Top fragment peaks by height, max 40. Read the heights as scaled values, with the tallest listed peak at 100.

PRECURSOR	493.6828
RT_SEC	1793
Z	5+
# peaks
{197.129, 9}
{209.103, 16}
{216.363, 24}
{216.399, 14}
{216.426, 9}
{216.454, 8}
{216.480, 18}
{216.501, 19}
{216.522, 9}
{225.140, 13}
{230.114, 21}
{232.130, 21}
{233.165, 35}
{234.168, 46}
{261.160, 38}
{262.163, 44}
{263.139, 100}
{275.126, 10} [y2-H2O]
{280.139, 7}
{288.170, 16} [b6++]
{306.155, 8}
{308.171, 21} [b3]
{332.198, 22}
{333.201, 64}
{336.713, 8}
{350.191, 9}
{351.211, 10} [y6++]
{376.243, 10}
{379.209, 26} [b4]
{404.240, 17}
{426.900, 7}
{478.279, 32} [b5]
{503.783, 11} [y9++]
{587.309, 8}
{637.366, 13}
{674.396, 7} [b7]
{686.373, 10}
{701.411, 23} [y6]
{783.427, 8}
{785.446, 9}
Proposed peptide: VAHAVPVVAHHAAVVPAHPVLVHH
Confidence: 90%
Not ruled out: none
Share of listed intensity explained: 19% | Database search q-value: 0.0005

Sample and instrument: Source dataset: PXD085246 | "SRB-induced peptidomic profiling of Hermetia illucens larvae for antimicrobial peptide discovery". The material is from Hermetia illucens. The study looks for antimicrobial peptides that black soldier fly larvae make when challenged with the sulfate-reducing bacterium Desulfovibrio vulgaris. Fifth-instar larvae injected with D. vulgaris were compared with untreated control larvae by peptidomics, and upregulated peptides were screened as antimicrobial candidates. Recorded for this sample: material: whole larvae; time: fifth-instar larvae, 24 h after challenge; treatment: untreated control; extract: 8 M urea lysate, ultrafiltration filtrate (peptides). Prep note: protease digestion skipped. Mass spectrometer: Q Exactive HF-X. Fragmentation method: HCD.